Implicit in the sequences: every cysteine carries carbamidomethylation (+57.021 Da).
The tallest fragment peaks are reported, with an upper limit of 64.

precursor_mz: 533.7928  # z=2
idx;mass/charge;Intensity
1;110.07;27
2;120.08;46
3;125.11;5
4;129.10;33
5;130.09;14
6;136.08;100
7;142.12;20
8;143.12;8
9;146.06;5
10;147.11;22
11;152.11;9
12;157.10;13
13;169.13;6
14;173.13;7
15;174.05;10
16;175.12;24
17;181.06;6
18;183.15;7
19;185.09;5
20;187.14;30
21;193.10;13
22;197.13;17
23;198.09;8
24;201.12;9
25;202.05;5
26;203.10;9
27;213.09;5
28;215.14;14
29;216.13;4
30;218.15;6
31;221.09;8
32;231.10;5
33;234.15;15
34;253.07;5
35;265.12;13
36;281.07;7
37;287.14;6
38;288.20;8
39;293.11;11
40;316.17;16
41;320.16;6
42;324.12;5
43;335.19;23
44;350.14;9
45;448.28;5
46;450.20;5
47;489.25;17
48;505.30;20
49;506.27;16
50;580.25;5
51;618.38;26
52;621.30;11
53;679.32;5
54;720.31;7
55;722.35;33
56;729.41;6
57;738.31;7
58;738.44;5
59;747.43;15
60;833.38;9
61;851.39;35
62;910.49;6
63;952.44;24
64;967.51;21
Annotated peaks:
imm. Y: 136.08
a2: 129.10
y6: 618.38
y3: 335.19
y1: 147.11
y9: 967.51
y5: 505.30
y2: 234.15
y7: 747.43
y1-NH3: 130.09
b2: 157.10
int(GYE): 350.14
b3: 320.16
y7-H2O: 729.41
y8: 910.49
y4: 448.28
y2-H2O: 216.13
Possible sequences:
* VGYELGLTSK (0.99)
Mass error: +0.4 ppm
Intensity explained: 37%
Backbone bonds with an ion: 9 of 9
Measured neutral mass: 1065.571 Da
Stretches of unproven order: none

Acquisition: Organisms in this study: Spodoptera frugiperda and Trichoplusia ni. Conditions of this sample: strain: Sf21; material: cells; extract: tryptic peptides, high pH reversed-phase prefractionated; method: MaxQuant Andromeda peak list, HCD FTMS. The protease used was trypsin. Multiply charged fragments may be listed at their singly charged m/z, since the data were charge-deconvoluted.